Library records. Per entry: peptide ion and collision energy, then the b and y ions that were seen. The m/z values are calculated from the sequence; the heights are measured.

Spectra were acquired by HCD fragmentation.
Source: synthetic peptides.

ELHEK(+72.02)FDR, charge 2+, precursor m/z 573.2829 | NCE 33
452.220 : 999 y6++
766.373 : 658 y5+
637.330 : 322 y4+
903.432 : 289 y6+
175.119 : 243 y1+
380.193 : 151 b3+
437.214 : 129 y3+
508.762 : 100 y7++
290.146 : 43 y2+
709.352 : 24 b5+
509.235 : 22 b4+
971.447 : 19 b7+
243.134 : 11 b2+
1016.516 : 7 y7+
856.420 : 5 b6+
383.690 : 4 y5++

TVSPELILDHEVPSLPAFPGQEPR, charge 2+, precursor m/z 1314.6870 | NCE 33
1430.753 : 999 b13+
175.119 : 859 y1+
740.419 : 580 b7+
627.335 : 345 b6+
514.251 : 256 b5+
1105.589 : 201 b10+
853.503 : 156 b8+
1394.743 : 134 y13+
385.208 : 96 b4+
201.123 : 66 b2+

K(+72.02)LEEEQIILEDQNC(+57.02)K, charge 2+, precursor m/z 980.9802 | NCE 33
314.207 : 999 b2+
443.250 : 990 b3+
829.394 : 312 b6+
572.293 : 288 b4+
942.478 : 232 b7+
701.335 : 170 b5+
147.113 : 103 y1+
1055.562 : 67 b8+
1168.646 : 31 b9+

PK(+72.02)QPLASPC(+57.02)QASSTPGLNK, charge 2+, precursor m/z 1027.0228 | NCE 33
426.235 : 999 b3+
298.176 : 964 b2+
528.314 : 707 y5+
261.156 : 139 y2+
707.409 : 133 b6+
803.426 : 123 y8+
629.362 : 92 y6+
716.394 : 84 y7+

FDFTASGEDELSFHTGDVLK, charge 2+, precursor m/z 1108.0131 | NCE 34
263.103 : 999 b2+
769.420 : 496 y7+
632.361 : 409 y6+
1003.521 : 381 y9+
1633.770 : 305 y15+
1116.605 : 258 y10+
531.314 : 250 y5+
916.489 : 248 y8+
1546.738 : 237 y14+
260.197 : 234 y2+
147.113 : 217 y1+
410.171 : 216 b3+
1360.674 : 199 y12+
1245.647 : 159 y11+
1704.807 : 157 y16+
359.265 : 139 y3+
511.219 : 119 b4+
582.256 : 53 b5+
726.309 : 42 b7+
474.292 : 35 y4+

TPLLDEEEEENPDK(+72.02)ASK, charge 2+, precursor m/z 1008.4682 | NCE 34
717.378 : 999 y6+
312.192 : 630 b3+
199.108 : 441 b2+
505.298 : 338 y4+
831.421 : 270 y7+
234.145 : 232 y2+
147.113 : 206 y1+
1218.548 : 192 y10+
1089.506 : 182 y9+
960.463 : 178 y8+
540.303 : 173 b5+
1591.661 : 163 y13+
305.182 : 162 y3+
425.276 : 153 b4+
1704.745 : 124 y14+
1476.634 : 113 y12+
1347.591 : 97 y11+

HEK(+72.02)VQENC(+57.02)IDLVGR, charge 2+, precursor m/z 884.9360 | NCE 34
267.109 : 999 b2+
444.293 : 711 y4+
467.225 : 451 b3+
175.119 : 396 y1+
566.293 : 309 b4+
232.140 : 298 y2+
559.320 : 175 y5+
694.352 : 139 b5+
823.394 : 115 b6+
331.209 : 107 y3+
672.404 : 65 y6+
937.437 : 51 b7+

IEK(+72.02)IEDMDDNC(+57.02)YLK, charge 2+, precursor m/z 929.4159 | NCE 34
443.250 : 999 b3+
243.134 : 204 b2+
423.260 : 133 y3+
147.113 : 109 y1+
260.197 : 82 y2+
556.334 : 22 b4+

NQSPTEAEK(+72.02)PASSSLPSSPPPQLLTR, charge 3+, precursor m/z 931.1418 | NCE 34
1192.668 : 999 y11+
921.552 : 470 y8+
461.279 : 223 y8++
1057.480 : 170 b9+
824.499 : 163 y7+
175.119 : 154 y1+
243.109 : 136 b2+
1008.584 : 97 y9+
1095.616 : 93 y10+
727.446 : 81 y6+
412.753 : 68 y7++
857.364 : 64 b8+
1305.753 : 59 y12+
657.284 : 46 b6+
596.838 : 45 y11++
528.241 : 42 b5+
330.141 : 37 b3+
1392.785 : 34 y13+
529.243 : 32 b9++
364.227 : 31 y6++

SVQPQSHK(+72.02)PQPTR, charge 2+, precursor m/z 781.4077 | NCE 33
1247.649 : 999 y10+
624.328 : 968 y10++
598.331 : 813 y5+
935.506 : 343 y7+
798.447 : 272 y6+
1022.538 : 261 y8+
315.166 : 248 b3+
187.108 : 230 b2+
373.219 : 227 y3+
694.352 : 227 b12++
511.773 : 108 y8++
175.119 : 94 y1+

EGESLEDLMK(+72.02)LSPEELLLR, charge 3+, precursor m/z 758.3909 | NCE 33
869.509 : 999 y7+
956.541 : 661 y8+
1069.625 : 340 y9+
435.258 : 252 y7++
643.414 : 165 y5+
772.456 : 153 y6+
1004.424 : 116 b9+
514.371 : 107 y4+
873.384 : 94 b8+
175.119 : 92 y1+
1269.741 : 88 y10+
401.287 : 56 y3+
760.300 : 55 b7+
288.203 : 49 y2+
1204.540 : 45 b10+
478.774 : 44 y8++
187.071 : 38 b2+
516.230 : 32 b5+
316.114 : 31 b3+
645.273 : 26 b6+
1400.782 : 19 y11+
403.146 : 11 b4+
602.774 : 6 b10++
1317.624 : 5 b11+
635.374 : 3 y10++

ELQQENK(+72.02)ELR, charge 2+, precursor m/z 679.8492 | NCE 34
175.119 : 999 y1+
988.506 : 680 y7+
860.447 : 542 y6+
731.405 : 394 y5+
288.203 : 327 y2+
1116.564 : 282 y8+
617.362 : 217 y4+
417.246 : 207 y3+
243.134 : 64 b2+